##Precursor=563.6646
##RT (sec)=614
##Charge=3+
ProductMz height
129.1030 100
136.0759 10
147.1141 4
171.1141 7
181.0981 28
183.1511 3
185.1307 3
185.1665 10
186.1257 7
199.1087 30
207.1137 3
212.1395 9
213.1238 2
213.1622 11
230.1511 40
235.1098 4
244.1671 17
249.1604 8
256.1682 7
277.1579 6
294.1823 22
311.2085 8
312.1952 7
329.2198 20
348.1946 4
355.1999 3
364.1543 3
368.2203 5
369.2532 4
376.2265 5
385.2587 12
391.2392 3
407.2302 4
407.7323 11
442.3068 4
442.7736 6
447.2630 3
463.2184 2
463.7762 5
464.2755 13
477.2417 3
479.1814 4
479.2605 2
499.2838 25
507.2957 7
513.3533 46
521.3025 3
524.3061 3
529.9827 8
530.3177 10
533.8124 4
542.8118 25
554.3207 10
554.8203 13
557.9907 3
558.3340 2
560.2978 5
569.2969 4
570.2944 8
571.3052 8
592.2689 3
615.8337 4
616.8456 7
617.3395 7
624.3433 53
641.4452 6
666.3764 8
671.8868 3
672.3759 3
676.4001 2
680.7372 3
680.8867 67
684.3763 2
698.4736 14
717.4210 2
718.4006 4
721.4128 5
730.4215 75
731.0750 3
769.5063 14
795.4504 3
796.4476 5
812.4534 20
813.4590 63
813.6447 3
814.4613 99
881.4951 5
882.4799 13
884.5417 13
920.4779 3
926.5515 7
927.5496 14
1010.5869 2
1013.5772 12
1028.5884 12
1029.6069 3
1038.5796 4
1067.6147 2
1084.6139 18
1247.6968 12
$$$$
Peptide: TKVLYAEDAGKPLRK (0.99)
Molecular formula: C76H129N21O22
Calculated monoisotopic mass: 1687.9621 Da
Precursor mass error: +5.8 ppm
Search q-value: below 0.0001
Observed mass: 1687.972 Da
Order not shown by the fragments: P12-R14
Peak identities:
mz,ion
129.10,y1-H2O
136.08,immonium Y
147.11,y1
185.17,internal-VL-CO
186.13,internal-GK
207.11,internal-YA-CO
212.14,b2-H2O
213.12,b2-NH3
213.16,internal-VL
230.15,b2
235.11,internal-YA
249.16,internal-LY-CO
277.16,internal-LY
294.18,b5-H2O²⁺
311.21,b3-H2O
312.20,b3-NH3
329.22,b3
348.19,internal-LYA
364.15,internal-YAE
376.23,internal-VLY
385.26,y7²⁺
442.31,b4
442.77,y8²⁺
447.26,internal-VLYA
479.18,internal-YAED
507.30,y9²⁺
513.35,y4
529.98,y14³⁺
530.32,y14³⁺ isotope
533.81,y10-H2O²⁺
542.81,y10²⁺
557.99,precursor-NH3³⁺
615.83,y11-NH3²⁺
624.34,y11²⁺
641.45,y5
671.89,y12-H2O²⁺
672.38,y12-NH3²⁺
676.40,b6
680.89,y12²⁺
698.47,y6
721.41,y13-H2O²⁺
730.42,y13²⁺
769.51,y7
884.54,y8
920.48,b8
1013.58,y9
1084.61,y10
1247.70,y11

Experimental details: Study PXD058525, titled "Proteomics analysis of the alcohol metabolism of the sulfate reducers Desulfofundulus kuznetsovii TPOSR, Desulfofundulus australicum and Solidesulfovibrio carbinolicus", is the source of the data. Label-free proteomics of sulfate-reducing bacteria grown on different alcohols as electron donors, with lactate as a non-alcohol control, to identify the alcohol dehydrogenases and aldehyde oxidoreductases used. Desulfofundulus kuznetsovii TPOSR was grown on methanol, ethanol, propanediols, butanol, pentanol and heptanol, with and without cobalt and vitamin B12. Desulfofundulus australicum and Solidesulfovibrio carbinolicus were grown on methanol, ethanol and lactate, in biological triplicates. Recorded for this sample: material: cells; genotype: wild type; treatment: electron donor: ethanol; dose: 20 mM; medium: sulfate basal medium with cobalt and vitamin B12; time: mid-exponential phase. Enzyme used for proteolysis: trypsin. Run on Orbitrap Exploris 480, fragmented with HCD.